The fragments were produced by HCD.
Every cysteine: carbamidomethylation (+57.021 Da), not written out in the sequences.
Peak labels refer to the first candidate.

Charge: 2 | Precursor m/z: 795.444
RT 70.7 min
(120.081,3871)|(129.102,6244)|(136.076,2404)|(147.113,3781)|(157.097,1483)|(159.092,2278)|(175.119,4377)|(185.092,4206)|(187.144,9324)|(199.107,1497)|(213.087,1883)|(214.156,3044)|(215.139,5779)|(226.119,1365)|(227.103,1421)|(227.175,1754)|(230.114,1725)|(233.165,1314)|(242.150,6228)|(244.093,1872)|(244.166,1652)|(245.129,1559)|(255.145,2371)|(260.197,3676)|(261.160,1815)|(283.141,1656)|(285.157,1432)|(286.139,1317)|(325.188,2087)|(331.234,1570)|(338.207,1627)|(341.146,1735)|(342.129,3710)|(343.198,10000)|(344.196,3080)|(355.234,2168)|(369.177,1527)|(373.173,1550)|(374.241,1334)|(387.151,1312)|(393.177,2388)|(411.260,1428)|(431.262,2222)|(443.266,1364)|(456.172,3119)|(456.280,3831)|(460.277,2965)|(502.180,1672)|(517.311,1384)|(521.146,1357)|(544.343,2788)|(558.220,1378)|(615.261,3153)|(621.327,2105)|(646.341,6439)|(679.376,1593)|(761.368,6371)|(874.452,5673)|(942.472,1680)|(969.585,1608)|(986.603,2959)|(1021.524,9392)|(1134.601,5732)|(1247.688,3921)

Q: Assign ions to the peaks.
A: immonium F = 120.081 | y1-H2O+ = 129.102 | y1+ = 147.113 | a2+ = 187.144 | int. LQ-CO = 214.156 | b2+ = 215.139 | int. LL = 227.175 | int. LF-CO = 233.165 | int. LQ = 242.150 | y2+ = 260.197 | int. LF = 261.160 | int. LDG = 286.139 | b3-H2O+ = 325.188 | y3+ = 331.234 | b3+ = 343.198 | int. LQL = 355.234 | int. LLF = 374.241 | int. GEEA = 387.151 | b4+ = 456.280 | y4+ = 460.277 | y6+ = 646.341 | y12-H2O++ = 679.376 | y7+ = 761.368 | y8+ = 874.452 | y9+ = 1021.524 | y10+ = 1134.601 | y11+ = 1247.688

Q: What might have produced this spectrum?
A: TLQLLFLDGEEALK (very strong, 99%)

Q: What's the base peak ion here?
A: m/z 343.198 is identified as b3+, representing the first 3 residues (TLQ), charge 1+.

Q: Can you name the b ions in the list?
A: b2, b3 and b4.

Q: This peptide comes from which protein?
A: Glutaminyl-peptide cyclotransferase-like protein (QPCTL, Q9NXS2), residues 216 to 229.